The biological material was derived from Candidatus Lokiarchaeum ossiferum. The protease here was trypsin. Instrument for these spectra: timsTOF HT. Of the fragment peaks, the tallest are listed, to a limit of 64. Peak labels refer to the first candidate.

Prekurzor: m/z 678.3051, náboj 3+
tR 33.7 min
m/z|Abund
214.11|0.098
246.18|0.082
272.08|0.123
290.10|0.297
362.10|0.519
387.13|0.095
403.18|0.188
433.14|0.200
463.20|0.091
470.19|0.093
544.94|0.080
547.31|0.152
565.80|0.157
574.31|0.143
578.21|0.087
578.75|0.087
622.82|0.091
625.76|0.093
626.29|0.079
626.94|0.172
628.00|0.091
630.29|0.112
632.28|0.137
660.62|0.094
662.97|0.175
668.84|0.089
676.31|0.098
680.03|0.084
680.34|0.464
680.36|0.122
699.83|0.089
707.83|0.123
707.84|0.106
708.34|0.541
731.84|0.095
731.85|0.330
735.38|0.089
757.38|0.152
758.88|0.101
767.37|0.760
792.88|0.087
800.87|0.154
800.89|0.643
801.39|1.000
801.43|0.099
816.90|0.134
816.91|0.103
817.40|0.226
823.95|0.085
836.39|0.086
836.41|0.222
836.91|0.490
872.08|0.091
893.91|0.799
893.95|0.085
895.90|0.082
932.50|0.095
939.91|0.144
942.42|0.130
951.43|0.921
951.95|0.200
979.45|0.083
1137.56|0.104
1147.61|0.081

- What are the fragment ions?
  246.18 y2+ +VK
1137.56 y9+
707.83 y11++ +NY
757.38 y12++ +V
800.89 y13++ +S
836.41 y14++ +A
893.91 y15++ +D
951.43 y16++ +D
362.10 b3+ +MDD
433.14 b4+ +A
942.42 y16-H2O++
801.39 y13++ isotope

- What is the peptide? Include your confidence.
  * MDDASVNYSEERFNEVK (confidence 0.99)

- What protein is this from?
  Elongation factor 1-alpha (tuf, A0ABY6HQ50), residues 155 to 171.